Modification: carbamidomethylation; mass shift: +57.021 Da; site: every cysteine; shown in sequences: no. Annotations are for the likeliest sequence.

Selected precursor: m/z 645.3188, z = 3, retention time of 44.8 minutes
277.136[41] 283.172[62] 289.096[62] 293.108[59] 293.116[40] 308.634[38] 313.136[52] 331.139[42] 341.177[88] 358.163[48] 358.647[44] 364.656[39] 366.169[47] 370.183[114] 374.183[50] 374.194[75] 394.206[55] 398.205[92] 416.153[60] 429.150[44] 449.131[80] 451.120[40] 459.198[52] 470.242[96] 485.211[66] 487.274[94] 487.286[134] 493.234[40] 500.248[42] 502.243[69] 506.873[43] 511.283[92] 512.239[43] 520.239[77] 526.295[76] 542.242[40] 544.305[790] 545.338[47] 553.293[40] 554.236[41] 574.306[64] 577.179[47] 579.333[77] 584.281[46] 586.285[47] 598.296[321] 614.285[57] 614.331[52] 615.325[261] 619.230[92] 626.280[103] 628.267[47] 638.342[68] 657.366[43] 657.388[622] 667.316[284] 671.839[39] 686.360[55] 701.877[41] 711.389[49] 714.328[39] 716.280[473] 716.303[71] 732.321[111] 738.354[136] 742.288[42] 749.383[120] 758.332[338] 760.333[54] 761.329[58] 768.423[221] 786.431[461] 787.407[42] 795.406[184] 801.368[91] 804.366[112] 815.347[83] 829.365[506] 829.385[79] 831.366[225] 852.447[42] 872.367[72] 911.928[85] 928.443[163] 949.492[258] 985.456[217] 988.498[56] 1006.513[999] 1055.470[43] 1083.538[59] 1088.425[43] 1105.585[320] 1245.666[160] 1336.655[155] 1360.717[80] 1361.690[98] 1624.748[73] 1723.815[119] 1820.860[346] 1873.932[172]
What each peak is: 487.286 (y4), 544.305 (y5 +G), 657.388 (y6 +L), 786.431 (y7 +E), 949.492 (y8 +Y), 1006.513 (y9 +G), 1105.585 (y10 +V), 553.293 (y10(2+)), 1336.655 (y12 +CA), 1624.748 (y14 +CQ), 1723.815 (y15 +V), 1820.860 (y16 +P), 470.242 (b4), 598.296 (b5 +Q), 758.332 (b6 +C), 829.365 (b7 +A), 928.443 (b8 +V), 985.456 (b9 +G), 526.295 (y5-H2O), 768.423 (y7-H2O), 988.498 (y9-H2O), 804.366 (y14-NH3(2+)), 801.368 (a7), 289.096 (int CQ), 398.205 (int GPDK), 459.198 (int QCAV), 716.280 (int PVCQCA)
Plausible peptides:
1. IPVCQCAVGYELGPDKK (0.99)
Molecular formula: C84H136N22O26S2
Monoisotopic mass: 1932.9438 Da
Precursor error: -4.7 ppm
Share of listed intensity explained: 57%
Cleavages seen: 13 of 16
Measured neutral mass: 1932.935 Da
Order not fixed by the main ion series: P14-K17

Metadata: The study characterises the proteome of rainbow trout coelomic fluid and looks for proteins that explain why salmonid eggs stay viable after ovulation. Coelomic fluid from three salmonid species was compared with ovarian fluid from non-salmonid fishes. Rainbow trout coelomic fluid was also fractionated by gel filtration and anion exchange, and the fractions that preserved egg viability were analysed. Peptides were produced with trypsin as the protease. Spectra were acquired on timsTOF Pro.